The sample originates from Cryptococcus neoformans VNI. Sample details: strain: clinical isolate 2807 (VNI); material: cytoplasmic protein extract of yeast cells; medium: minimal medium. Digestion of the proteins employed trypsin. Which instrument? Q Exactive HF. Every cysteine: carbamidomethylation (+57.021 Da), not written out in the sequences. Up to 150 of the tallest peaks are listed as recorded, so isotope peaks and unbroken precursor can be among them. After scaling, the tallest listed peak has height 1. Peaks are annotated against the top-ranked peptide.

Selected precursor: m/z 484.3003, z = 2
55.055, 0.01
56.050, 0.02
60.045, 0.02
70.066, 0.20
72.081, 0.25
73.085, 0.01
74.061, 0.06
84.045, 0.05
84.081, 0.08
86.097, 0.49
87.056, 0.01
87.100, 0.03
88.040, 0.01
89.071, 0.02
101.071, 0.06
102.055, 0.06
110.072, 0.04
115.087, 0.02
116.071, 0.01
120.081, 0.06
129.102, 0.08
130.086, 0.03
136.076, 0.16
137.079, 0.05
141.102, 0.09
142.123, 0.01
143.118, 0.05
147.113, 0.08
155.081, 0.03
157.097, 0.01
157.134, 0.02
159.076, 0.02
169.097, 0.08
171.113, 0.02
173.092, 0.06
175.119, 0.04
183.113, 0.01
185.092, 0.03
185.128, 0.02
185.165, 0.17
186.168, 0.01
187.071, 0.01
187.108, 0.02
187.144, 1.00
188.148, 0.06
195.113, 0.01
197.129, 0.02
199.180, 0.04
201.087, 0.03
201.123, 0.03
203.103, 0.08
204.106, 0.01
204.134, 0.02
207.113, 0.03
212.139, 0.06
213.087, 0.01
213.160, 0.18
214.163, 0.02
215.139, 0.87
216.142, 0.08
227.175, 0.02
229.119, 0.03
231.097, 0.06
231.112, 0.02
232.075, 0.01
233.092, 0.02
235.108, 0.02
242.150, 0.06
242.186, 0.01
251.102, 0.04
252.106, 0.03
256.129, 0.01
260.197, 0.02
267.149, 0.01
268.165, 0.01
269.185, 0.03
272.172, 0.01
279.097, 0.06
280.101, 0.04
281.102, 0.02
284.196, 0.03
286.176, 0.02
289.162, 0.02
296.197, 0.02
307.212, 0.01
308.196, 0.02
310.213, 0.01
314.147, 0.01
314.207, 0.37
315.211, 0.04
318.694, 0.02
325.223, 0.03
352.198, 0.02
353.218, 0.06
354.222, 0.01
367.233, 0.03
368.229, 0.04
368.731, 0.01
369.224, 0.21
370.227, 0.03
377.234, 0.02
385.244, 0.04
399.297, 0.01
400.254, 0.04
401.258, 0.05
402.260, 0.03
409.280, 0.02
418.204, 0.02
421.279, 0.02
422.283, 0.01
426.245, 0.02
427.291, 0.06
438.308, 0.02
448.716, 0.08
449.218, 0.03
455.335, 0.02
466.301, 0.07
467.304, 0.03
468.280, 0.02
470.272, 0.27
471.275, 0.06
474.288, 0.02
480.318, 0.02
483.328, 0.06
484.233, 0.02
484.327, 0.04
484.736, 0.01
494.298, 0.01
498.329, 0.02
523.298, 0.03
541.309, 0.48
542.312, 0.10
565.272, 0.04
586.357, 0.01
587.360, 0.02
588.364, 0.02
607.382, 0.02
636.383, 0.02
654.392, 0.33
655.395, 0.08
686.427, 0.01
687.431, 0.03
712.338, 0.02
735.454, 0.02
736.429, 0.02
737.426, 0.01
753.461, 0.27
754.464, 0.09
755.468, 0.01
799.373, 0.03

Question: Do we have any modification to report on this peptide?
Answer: The answer is no.

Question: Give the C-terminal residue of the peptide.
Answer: Arginine, R.

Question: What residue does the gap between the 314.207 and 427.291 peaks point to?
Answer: Here the gap is 113.084, a match for leucine or isoleucine (L/I) with its residue mass of 113.084.

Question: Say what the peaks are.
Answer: 175.12 y1 +R, 272.17 y2 +P, 369.22 y3 +P, 470.27 y4 +T, 541.31 y5 +A, 654.39 y6 +L, 753.46 y7 +V, 377.23 y7++, 215.14 b2 +TI, 314.21 b3 +V, 427.29 b4 +L, 498.33 b5 +A, 352.20 y3-NH3, 523.30 y5-H2O, 636.38 y6-H2O, 318.69 y6-H2O++, 735.45 y7-H2O, 736.43 y7-NH3, 368.23 y7-H2O++, 197.13 b2-H2O, 296.20 b3-H2O, 409.28 b4-H2O, 480.32 b5-H2O, 74.06 a1, 187.14 a2, 399.30 a4, 155.08 AT-H2O internal, 157.13 LA-CO internal, 173.09 AT internal, 185.13 LA internal, 185.17 IV-CO internal, 195.11 PP internal, 213.16 IV internal, 268.17 LAT-H2O internal, 284.20 VLA internal, 286.18 LAT internal, 385.24 VLAT internal, 70.07 imm. P, 72.08 imm. V, 86.10 imm. L/I, 73.09 imm. V isotope, 87.10 imm. L/I isotope, 186.17 IV-CO internal isotope, 188.15 a2 isotope, 214.16 IV internal isotope, 216.14 b2 isotope, 315.21 b3 isotope, 368.73 y7-H2O++ isotope, 370.23 y3 isotope, 471.28 y4 isotope, 542.31 y5 isotope, 655.40 y6 isotope, 754.46 y7 isotope, 755.47 y7 2nd isotope

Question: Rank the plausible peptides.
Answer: TIVLATPPR
Reliability: 99%
Other contenders: -
Probable co-eluting peptide: APSFFENR (2+), giving 169.10 b2, 256.13 b3, 289.16 y2, 418.20 y3, 565.27 y4, 712.34 y5, 799.37 y6